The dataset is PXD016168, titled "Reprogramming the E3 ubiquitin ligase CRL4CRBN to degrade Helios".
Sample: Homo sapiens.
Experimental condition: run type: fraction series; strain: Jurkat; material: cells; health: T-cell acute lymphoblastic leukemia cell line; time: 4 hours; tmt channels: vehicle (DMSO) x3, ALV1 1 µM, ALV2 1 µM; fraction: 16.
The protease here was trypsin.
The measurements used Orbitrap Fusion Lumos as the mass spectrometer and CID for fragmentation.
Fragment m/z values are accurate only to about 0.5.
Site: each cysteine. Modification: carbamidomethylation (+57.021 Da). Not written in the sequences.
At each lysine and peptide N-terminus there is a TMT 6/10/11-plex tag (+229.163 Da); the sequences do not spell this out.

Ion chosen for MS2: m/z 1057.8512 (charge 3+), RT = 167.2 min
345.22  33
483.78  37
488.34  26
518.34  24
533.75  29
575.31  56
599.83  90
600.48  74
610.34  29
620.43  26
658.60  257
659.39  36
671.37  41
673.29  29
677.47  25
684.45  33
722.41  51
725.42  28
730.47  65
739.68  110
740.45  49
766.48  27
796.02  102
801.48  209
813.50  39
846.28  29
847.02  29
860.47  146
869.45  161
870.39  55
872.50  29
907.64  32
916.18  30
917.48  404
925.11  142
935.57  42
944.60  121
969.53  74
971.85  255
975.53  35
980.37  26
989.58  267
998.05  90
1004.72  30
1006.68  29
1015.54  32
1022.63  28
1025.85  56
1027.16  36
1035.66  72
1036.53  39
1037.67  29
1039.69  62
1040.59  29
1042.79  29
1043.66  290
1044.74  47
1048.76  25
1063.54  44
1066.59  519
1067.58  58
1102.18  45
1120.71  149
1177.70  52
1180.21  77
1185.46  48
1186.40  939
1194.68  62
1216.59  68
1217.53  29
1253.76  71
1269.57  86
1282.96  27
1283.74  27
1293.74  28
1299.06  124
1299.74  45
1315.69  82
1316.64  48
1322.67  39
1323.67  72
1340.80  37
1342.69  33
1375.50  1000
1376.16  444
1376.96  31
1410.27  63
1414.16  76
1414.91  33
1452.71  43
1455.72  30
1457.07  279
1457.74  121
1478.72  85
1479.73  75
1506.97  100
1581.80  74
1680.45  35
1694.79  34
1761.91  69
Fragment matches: y4 (488.34); y5 (575.31); y7 (801.48); y8 (872.50); y9 (969.53); y10 (1066.59); y11 (1194.68); y12 (1323.67); y13 (1452.71); y14 (1581.80); y15 (1694.79); y21++ (1180.21); b1 (345.22); b4 (684.45); b5 (813.50); b6 (944.60); b7 (1043.66); b9 (1253.76); b10 (1340.80); b11++ (739.68); b12++ (796.02); b13++ (860.47); b14++ (925.11); b15++ (989.58); b17++ (1102.18); b19++ (1186.40); b21++ (1299.06); b7 isotope (1044.74); y10 isotope (1067.58)
Candidates, best first:
* DPLEEMVPLSHLEEEQPPAPESPESR (prob. 99%)
Mods: only the fixed ones
Error: +1.2 ppm
Source protein: Microtubule-associated serine/threonine-protein kinase 3 (MAST3, O60307)
Precursor neutral mass: 3170.532 Da
Order not fixed by the main ion series: P2-E4, P8-L9, P20-E21, P23-R26